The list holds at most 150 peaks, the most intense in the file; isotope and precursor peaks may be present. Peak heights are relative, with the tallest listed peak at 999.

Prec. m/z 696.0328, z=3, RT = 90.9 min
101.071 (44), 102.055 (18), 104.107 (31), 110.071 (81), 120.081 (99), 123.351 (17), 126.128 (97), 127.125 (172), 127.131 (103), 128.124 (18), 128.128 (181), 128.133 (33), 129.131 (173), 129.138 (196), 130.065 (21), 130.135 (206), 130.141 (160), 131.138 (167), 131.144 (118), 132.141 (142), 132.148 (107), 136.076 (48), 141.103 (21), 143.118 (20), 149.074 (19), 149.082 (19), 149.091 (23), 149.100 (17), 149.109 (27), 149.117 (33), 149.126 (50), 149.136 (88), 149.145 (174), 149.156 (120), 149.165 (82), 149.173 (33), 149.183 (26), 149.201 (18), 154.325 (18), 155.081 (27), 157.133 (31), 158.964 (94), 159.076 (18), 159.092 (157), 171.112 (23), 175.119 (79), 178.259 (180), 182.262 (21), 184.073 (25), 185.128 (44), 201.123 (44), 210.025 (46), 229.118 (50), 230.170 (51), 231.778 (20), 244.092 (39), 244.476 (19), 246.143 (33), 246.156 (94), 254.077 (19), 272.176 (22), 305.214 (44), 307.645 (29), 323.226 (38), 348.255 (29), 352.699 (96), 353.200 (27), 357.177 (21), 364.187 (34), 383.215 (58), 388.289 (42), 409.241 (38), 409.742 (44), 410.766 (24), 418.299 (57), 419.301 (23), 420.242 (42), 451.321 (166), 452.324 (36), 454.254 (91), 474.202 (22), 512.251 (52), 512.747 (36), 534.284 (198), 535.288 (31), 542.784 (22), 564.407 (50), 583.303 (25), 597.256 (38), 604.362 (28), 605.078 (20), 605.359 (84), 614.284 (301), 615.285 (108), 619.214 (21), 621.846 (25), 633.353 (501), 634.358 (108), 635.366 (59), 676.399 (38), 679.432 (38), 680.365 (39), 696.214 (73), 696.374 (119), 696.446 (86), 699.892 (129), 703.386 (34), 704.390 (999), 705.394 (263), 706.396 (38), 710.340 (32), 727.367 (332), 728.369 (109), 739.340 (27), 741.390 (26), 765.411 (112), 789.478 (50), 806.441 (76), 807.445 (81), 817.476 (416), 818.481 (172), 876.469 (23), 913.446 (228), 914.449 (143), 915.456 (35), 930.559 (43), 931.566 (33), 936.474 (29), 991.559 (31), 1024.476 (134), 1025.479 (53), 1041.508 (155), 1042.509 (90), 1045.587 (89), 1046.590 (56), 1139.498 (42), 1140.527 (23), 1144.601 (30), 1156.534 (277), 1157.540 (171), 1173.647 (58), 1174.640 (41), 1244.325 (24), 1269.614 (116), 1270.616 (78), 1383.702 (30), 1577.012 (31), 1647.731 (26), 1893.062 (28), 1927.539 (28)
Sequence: [+304.2071]-DGGVAIIDQWIC[+57.0215]AHAR (confidence 0.99)
Elemental formula: C85[13C]7H145N25[15N]2O26S | Cleavages seen: 14 of 15 | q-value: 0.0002 | Protein match: GDP-fucose protein O-fucosyltransferase 2 (Pofut2, Q8VHI3) | Protein positions: 364-379 | Species: Mus musculus | Measured neutral mass: 2085.077 Da
Annotated peaks: [(101.071, "immonium Q"), (110.071, "immonium H"), (126.128, "tag reporter"), (127.125, "tag reporter"), (127.131, "tag reporter"), (128.124, "tag reporter"), (128.128, "tag reporter"), (128.133, "tag reporter"), (129.131, "tag reporter"), (129.138, "tag reporter"), (130.135, "tag reporter"), (130.141, "tag reporter"), (131.138, "tag reporter"), (131.144, "tag reporter"), (132.141, "tag reporter"), (132.148, "tag reporter"), (143.118, "internal-VA-CO"), (157.133, "internal-AI-CO"), (159.092, "immonium W"), (171.112, "internal-VA"), (175.119, "y1"), (185.128, "internal-AI"), (201.123, "internal-ID-CO"), (229.118, "internal-ID"), (244.092, "internal-DQ"), (246.156, "y2"), (305.214, "whole tag"), (307.645, "y5 2+"), (357.177, "internal-IDQ"), (364.187, "y6 2+"), (383.215, "y3"), (420.242, "b1"), (454.254, "y4"), (534.284, "b3"), (535.288, "b3 13C"), (597.256, "y5-NH3"), (605.359, "a4"), (614.284, "y5"), (615.285, "y5 13C"), (633.353, "b4"), (634.358, "b4 13C"), (635.366, "b4 13C2"), (676.399, "a5"), (704.390, "b5"), (705.394, "b5 13C"), (706.396, "b5 13C2"), (710.340, "y6-NH3"), (727.367, "y6"), (728.369, "y6 13C"), (789.478, "a6"), (817.476, "b6"), (818.481, "b6 13C"), (913.446, "y7"), (914.449, "y7 13C"), (915.456, "y7 13C2"), (930.559, "b7"), (931.566, "b7 13C"), (1024.476, "y8-NH3"), (1025.479, "y8-NH3 13C"), (1041.508, "y8"), (1042.509, "y8 13C"), (1045.587, "b8"), (1046.590, "b8 13C"), (1139.498, "y9-NH3"), (1156.534, "y9"), (1157.540, "y9 13C"), (1173.647, "b9"), (1174.640, "b9 13C"), (1269.614, "y10"), (1270.616, "y10 13C")]

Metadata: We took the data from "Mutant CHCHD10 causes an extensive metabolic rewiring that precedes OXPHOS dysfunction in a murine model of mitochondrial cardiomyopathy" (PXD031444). The sample was sourced from Mus musculus. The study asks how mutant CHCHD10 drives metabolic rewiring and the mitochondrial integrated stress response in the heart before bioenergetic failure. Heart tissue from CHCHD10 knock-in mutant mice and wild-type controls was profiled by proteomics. Proteins were subjected to digestion with trypsin. Instrument: Orbitrap Fusion Lumos; fragmentation: HCD.